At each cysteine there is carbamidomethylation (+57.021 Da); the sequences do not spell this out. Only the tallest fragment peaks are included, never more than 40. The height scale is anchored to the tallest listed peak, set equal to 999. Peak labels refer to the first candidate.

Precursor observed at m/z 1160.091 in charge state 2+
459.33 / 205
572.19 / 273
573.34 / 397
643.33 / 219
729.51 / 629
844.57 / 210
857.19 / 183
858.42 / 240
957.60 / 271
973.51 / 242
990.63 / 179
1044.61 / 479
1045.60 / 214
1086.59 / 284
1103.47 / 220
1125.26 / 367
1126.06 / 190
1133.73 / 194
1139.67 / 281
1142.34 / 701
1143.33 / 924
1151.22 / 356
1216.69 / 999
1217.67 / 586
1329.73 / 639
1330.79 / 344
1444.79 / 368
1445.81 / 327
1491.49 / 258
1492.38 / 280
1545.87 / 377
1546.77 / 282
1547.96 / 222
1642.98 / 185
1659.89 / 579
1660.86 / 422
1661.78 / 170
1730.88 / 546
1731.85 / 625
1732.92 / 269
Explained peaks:
- 573.34: y(5)
- 729.51: y(7) +GV
- 844.57: y(8) +D
- 957.60: y(9) +L
- 1044.61: y(10) +S
- 1216.69: y(12) +GD
- 1329.73: y(13) +L
- 1444.79: y(14) +D
- 1545.87: y(15) +T
- 1659.89: y(16) +N
- 1730.88: y(17) +A
- 990.63: b(9)
- 1103.47: b(10) +L
- 857.19: y(17)-H2O 2+
- 459.33: b(4)-NH3
- 572.19: b(5)-NH3
- 643.33: b(6)-NH3
- 858.42: b(8)-NH3
- 973.51: b(9)-NH3
- 1086.59: b(10)-NH3
- 1151.22: prec-H2O 2+
- 1045.60: y(10) isotope
- 1217.67: y(12) isotope
- 1330.79: y(13) isotope
- 1445.81: y(14) isotope
- 1546.77: y(15) isotope
- 1660.86: y(16) isotope
- 1731.85: y(17) isotope
Proposed sequence: QEAFLANTDLGDSLDGVEALIK
Match confidence: very strong, 99%
Modified residues: none; Chemical formula: C101H163N25O37; Monoisotopic mass: 2318.1642 Da; Intensity explained: 73%; Bond coverage: 11 of 21; From protein: Spectrin alpha chain (CGI_10025721, K1R401); Neutral mass: 2318.167 Da; Residues the ladder does not order: Q1-L5, G11-D12, G16-V17, E18-K22

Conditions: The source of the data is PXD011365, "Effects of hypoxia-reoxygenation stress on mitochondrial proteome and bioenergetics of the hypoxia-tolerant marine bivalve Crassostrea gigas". The sample originates from Magallana gigas. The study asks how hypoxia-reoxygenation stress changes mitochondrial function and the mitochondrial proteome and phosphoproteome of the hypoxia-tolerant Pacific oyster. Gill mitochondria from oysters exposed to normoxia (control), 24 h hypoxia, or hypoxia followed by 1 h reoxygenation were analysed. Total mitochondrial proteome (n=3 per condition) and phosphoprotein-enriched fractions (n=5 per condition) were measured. Proteins were proteolysed with trypsin. Fragment tolerance: 0.5 m/z.